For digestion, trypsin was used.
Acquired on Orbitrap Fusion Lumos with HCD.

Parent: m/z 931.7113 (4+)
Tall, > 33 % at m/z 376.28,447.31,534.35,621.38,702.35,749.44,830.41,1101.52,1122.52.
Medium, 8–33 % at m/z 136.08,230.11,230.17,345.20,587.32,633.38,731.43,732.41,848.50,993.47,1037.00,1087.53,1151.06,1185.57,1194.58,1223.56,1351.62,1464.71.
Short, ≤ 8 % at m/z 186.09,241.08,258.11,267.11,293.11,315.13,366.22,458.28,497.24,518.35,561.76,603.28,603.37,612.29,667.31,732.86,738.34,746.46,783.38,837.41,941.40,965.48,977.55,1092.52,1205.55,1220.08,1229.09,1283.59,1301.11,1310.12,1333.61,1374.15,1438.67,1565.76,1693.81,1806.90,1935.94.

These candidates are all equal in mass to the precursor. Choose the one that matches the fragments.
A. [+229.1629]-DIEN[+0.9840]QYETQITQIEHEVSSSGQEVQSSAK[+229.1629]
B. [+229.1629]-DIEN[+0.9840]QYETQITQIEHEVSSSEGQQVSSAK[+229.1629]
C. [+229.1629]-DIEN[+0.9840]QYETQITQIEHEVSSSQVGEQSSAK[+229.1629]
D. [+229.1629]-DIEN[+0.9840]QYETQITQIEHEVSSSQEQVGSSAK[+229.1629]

Answer: A
Tally of matched b and y ions: 29 for A, 25 for B, 24 for C and 23 for D.

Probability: 99%
Explained peaks: y1 +K[+229.1629] (376.28); y2 +A (447.31); y3 +S (534.35); y4 +S (621.38); y5 +Q (749.44); y6 +V (848.50); y7 +E (977.55); y24+++ (965.48); b1 +[+229.1629]-D (345.20); b2 +I (458.28); b3 +E (587.32); b4 +N[+0.9840] (702.35); b5 +Q (830.41); b6 +Y (993.47); b7 +E (1122.52); b8 +T (1223.56); b9 +Q (1351.62); b10 +I (1464.71); b11 +T (1565.76); b12 +Q (1693.81); b13 +I (1806.90); b14 +E (1935.94); b15++ +H (1037.00); b16++ +E (1101.52); b17++ +V (1151.06); b18++ +S (1194.58); b21++ +SSG (1310.12); b22++ +Q (1374.15); b23++ +E (1438.67); y4-H2O (603.37); y5-H2O (731.43); y5-NH3 (732.41); y5-H2O++ (366.22); b8-H2O (1205.55); b9-H2O (1333.61); b16-H2O++ (1092.52); b18-H2O++ (1185.57); b19-H2O++ (1229.09); b21-H2O++ (1301.11); internal GQ (186.09); internal TQ (230.11); internal QE (258.11); internal EH (267.11); internal YE (293.11); internal GQE (315.13); Y immonium (136.08); intact tag (230.17)